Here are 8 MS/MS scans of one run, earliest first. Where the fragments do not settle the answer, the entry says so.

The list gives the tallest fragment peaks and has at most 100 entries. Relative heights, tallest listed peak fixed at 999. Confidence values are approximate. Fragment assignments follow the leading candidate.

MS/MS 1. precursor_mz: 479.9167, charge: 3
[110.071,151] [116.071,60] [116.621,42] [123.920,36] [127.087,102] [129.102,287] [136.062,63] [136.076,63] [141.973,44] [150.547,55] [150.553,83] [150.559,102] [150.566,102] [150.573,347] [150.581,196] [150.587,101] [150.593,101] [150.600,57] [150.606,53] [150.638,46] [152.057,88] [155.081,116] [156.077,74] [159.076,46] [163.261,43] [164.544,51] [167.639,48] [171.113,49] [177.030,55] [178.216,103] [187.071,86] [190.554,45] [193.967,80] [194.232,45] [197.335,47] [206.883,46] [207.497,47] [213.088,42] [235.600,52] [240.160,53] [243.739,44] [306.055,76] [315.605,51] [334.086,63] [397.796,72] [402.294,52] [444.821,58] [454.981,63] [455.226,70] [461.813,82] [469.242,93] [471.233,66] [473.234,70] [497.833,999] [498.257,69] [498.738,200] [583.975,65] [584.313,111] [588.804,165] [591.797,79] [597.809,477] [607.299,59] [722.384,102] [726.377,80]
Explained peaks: -
Suggested sequence: unidentified
Observed mass: 1436.728 Da

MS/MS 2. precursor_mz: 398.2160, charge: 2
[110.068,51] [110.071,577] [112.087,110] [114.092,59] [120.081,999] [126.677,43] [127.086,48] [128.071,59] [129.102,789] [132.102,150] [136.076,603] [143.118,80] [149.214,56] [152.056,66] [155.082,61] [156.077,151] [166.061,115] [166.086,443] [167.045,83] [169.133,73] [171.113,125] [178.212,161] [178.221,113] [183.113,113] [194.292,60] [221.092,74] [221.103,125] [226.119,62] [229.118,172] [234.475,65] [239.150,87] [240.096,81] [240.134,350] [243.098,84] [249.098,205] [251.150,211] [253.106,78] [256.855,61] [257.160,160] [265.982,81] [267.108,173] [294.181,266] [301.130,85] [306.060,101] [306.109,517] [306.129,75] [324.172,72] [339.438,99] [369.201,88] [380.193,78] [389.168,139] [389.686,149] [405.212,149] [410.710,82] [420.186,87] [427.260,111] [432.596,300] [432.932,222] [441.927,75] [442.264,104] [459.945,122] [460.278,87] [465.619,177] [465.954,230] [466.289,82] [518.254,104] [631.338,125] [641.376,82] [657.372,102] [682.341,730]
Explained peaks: -
Suggested sequence: none found
Observed mass: 794.417 Da

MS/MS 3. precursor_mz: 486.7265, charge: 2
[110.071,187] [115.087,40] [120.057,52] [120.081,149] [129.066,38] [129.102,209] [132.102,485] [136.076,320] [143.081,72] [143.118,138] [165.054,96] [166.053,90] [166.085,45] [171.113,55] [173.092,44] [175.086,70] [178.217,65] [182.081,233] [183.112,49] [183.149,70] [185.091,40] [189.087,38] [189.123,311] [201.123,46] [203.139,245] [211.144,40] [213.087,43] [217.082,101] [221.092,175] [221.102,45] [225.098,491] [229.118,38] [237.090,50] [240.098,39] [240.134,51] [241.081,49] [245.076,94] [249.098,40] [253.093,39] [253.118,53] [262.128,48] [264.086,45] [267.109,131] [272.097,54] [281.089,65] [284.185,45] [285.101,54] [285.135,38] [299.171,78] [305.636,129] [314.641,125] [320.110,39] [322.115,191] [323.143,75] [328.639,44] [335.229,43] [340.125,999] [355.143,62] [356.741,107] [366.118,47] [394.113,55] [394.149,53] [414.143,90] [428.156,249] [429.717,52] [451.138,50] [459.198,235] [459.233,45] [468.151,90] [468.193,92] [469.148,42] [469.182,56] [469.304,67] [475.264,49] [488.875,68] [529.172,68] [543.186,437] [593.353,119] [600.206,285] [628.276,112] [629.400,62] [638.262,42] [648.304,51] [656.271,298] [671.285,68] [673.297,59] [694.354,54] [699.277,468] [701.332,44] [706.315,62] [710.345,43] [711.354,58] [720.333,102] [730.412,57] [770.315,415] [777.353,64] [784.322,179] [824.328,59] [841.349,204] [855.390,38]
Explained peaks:
| m/z | ion |
|---|---|
| 110.071 | immonium H |
| 132.102 | y1 |
| 203.139 | y2 |
| 221.102 | b2-CH4SO |
| 285.101 | b2 |
| 414.143 | b3 |
| 529.172 | b4 |
| 600.206 | b5 |
| 671.285 | a6 |
| 699.277 | b6 |
| 706.315 | b7-CH4SO |
| 770.315 | b7 |
| 777.353 | b8-CH4SO |
| 841.349 | b8 |
Suggested sequence: M(ox)HEDAVAAL [confident]
Monoisotopic mass: 971.4382 Da; Error: +0.2 ppm; Share of listed intensity explained: 23%; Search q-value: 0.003; Protein: Disks large homolog 4 (DLG4, P78352); Observed mass: 971.438 Da; Stretches of unproven order: M1-H2

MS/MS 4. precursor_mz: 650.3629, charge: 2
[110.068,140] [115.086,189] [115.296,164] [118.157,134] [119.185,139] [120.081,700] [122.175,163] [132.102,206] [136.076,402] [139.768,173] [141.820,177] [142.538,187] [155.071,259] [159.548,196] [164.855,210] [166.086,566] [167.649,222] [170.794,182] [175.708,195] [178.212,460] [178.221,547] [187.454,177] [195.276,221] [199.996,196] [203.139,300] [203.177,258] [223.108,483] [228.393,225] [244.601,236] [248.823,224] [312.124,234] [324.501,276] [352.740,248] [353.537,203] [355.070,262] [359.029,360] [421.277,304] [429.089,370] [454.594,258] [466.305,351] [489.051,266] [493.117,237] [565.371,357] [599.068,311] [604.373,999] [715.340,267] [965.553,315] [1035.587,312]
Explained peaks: -
Suggested sequence: no reliable match
Observed mass: 1298.711 Da

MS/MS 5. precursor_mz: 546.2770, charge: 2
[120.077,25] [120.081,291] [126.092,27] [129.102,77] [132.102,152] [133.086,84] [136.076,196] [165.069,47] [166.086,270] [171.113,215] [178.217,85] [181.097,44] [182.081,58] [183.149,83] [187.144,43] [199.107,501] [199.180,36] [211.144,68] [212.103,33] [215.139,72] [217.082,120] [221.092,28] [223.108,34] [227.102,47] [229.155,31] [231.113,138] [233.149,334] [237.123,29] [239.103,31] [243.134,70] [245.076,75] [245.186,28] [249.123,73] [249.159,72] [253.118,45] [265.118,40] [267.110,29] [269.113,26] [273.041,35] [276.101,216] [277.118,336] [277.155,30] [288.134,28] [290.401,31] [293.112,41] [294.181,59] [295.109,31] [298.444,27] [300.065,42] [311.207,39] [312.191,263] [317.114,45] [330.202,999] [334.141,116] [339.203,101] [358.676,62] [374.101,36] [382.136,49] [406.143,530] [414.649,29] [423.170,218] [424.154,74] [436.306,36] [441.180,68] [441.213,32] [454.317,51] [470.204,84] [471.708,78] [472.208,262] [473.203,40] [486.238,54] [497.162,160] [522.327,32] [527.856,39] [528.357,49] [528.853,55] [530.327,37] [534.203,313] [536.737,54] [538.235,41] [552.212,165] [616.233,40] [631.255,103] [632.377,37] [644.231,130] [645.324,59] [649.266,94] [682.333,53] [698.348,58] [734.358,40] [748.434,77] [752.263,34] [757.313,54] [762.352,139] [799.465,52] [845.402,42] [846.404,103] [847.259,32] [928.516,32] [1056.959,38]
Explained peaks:
| m/z | ion |
|---|---|
| 120.081 | immonium F |
| 132.102 | y1 |
| 215.139 | y2-H2O |
| 233.149 | y2 |
| 249.123 | a2 |
| 277.118 | b2 |
| 312.191 | y3-H2O |
| 330.202 | y3 |
| 339.203 | int QPI |
| 406.143 | b3-H2O |
| 423.170 | int FM(ox)Q |
| 424.154 | b3 |
| 486.238 | int M(ox)QPI |
| 522.327 | y5-H2O |
| 534.203 | b4-H2O |
| 552.212 | b4 |
| 631.255 | b5-H2O |
| 649.266 | b5 |
| 698.348 | b6-CH4SO |
| 734.358 | a6 |
| 762.352 | b6 |
Suggested sequence: EFM(ox)QPIPTI [confident]
Monoisotopic mass: 1090.5369 Da; Error: +2.3 ppm; Share of listed intensity explained: 45%; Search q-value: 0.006; Protein: E3 ubiquitin-protein ligase TRIM23 (TRIM23, P36406); Observed mass: 1090.539 Da; Stretches of unproven order: E1-F2

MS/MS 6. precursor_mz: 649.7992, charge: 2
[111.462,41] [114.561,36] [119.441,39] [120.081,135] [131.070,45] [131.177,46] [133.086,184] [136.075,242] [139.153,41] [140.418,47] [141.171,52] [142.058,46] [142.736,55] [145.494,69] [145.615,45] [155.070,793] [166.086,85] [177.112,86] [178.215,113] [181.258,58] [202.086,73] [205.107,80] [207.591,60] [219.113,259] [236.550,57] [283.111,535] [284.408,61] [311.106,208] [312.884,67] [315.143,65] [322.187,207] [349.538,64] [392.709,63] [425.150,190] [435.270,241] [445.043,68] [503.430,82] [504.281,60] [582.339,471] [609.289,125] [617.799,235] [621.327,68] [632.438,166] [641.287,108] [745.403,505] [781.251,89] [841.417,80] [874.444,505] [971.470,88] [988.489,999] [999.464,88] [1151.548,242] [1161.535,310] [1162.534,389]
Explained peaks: -
Suggested sequence: unidentified
Observed mass: 1297.584 Da

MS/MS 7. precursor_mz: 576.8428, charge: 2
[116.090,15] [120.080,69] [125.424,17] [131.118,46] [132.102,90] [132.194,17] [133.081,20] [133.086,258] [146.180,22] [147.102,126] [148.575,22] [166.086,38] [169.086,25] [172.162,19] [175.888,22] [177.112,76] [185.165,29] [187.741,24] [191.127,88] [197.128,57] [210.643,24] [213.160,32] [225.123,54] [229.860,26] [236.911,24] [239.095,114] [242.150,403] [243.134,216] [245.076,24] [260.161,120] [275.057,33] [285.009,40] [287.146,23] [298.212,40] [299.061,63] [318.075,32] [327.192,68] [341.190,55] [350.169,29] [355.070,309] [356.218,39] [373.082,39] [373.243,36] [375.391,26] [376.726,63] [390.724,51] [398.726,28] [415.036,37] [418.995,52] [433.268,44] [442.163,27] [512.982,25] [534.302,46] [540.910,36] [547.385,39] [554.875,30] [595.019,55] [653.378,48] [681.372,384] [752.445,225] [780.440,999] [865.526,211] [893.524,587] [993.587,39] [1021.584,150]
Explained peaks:
| m/z | ion |
|---|---|
| 120.080 | immonium F |
| 132.102 | y1 |
| 185.165 | int VL-CO |
| 213.160 | int VL |
| 242.150 | y2-H2O |
| 243.134 | y2-NH3 |
| 260.161 | y2 |
| 341.190 | b5²⁺ |
| 356.218 | y3-NH3 |
| 373.243 | y3 |
| 390.724 | b6²⁺ |
| 534.302 | b4 |
| 653.378 | a5 |
| 681.372 | b5 |
| 752.445 | a6 |
| 780.440 | b6 |
| 865.526 | a7 |
| 893.524 | b7 |
| 993.587 | a8 |
| 1021.584 | b8 |
Suggested sequence: TRYLFVLQL [probable]
Monoisotopic mass: 1151.6703 Da; Error: +0.7 ppm; Share of listed intensity explained: 63%; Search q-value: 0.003; Observed mass: 1151.671 Da; Stretches of unproven order: T1-L4

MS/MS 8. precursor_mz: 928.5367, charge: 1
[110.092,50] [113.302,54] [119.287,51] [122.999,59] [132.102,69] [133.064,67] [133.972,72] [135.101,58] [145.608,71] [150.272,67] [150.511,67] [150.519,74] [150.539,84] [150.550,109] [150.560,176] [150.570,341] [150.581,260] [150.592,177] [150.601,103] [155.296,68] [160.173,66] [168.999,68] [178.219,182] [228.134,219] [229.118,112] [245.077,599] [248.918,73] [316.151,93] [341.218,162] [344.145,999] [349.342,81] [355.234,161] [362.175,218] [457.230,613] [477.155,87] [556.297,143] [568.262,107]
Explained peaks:
| m/z | ion |
|---|---|
| 132.102 | y1 |
| 228.134 | int VQ |
| 229.118 | int EV |
| 245.077 | b2 |
| 316.151 | a3 |
| 341.218 | int LVQ |
| 344.145 | b3 |
| 355.234 | y3-H2O |
| 457.230 | b4 |
| 556.297 | b5 |
Suggested sequence: DEVLVQLL [probable]
Monoisotopic mass: 927.5277 Da; Error: +1.9 ppm; Share of listed intensity explained: 52%; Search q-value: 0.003; Protein: 3'-5' exoribonuclease HELZ2 (HELZ2, Q9BYK8); Observed mass: 927.529 Da; Stretches of unproven order: D1-E2, Q6-L7

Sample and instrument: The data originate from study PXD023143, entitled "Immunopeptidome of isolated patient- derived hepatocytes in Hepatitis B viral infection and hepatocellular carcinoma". In terms of species, the sample is from Homo sapiens. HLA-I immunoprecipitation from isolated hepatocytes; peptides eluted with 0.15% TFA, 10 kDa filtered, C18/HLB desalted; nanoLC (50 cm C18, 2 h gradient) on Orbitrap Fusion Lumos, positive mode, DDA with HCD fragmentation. No protease was added before measurement. Spectra from Orbitrap Fusion Lumos, fragmentation method HCD.